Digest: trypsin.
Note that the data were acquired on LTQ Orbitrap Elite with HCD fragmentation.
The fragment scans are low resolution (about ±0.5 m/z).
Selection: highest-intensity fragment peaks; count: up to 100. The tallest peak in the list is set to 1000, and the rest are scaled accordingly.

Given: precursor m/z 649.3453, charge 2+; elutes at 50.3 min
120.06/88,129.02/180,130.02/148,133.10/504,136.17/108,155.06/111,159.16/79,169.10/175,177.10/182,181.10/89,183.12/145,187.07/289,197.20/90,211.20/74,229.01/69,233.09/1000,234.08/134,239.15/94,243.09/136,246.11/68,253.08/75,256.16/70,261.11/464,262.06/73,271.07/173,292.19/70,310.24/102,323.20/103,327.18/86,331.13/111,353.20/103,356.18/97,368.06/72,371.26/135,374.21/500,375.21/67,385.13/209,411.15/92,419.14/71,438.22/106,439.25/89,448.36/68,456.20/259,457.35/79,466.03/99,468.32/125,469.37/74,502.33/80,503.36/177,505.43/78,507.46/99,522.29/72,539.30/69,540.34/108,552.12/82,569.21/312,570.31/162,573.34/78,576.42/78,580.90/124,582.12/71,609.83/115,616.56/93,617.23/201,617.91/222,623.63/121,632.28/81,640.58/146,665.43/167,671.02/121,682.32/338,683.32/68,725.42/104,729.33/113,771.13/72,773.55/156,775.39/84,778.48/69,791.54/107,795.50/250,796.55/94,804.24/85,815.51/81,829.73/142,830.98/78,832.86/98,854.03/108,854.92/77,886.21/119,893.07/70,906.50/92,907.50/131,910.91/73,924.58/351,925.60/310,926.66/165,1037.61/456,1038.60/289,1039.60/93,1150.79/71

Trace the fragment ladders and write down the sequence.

The 2+ precursor at m/z 649.3453 corresponds to a neutral mass of 1296.676 Da.

For the y series, read from the C-terminus and start from water plus a proton (19.018):
y2 271.07: +252.05 = possibly D + H
y3 385.13: +114.06 = N
y4 456.20: +71.07 = A
y5 569.21: +113.01 = L/I
y6 682.32: +113.11 = L/I
y7 795.50: +113.18 = L/I
y8 924.58: +129.08 = E
y9 1037.61: +113.03 = L/I
y10 1150.79: +113.18 = L/I
Intact peptide (MH+) less the final y ion: 146.89 = possibly F, or M(+15.99)

Start at 1.007 (a proton) and follow the b series from the N-terminus:
b2 261.11: +260.10 = possibly E + M, or F + L/I, or L/I + M(+15.99), or P + Y
b3 374.21: +113.10 = L/I
b4 503.36: +129.15 = E
b6 729.33: +225.97 = possibly E + P, or L/I + L/I

Putting the steps together: [146.89 Da]LLELLLAN[252.05 Da]. This is not a full sequence. Each L may be isoleucine.

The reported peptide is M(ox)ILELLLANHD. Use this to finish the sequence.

Gap 146.89 -> M(ox) (147.035)
Gap 252.05 -> HD (252.086)
The peptide's calculated mass is 1296.675 Da.

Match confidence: very high
Fragment matches: {"120.06": "a1+", "233.09": "a2+", "243.09": "b2-H2O+", "253.08": "y2-H2O+", "261.11": "b2+", "271.07": "y2+", "356.18": "b3-H2O+", "368.06": "y3-NH3+", "374.21": "b3+", "375.21": "b3+ isotope", "385.13": "y3+", "438.22": "y4-H2O+", "456.20": "y4+", "457.35": "y4+ isotope", "503.36": "b4+", "569.21": "y5+", "640.58": "prec-H2O++", "682.32": "y6+", "683.32": "y6+ isotope", "729.33": "b6+", "778.48": "y7-NH3+", "795.50": "y7+", "796.55": "y7+ isotope", "906.50": "y8-H2O+", "907.50": "y8-NH3+", "924.58": "y8+", "1037.61": "y9+", "1038.60": "y9+ isotope", "1150.79": "y10+"}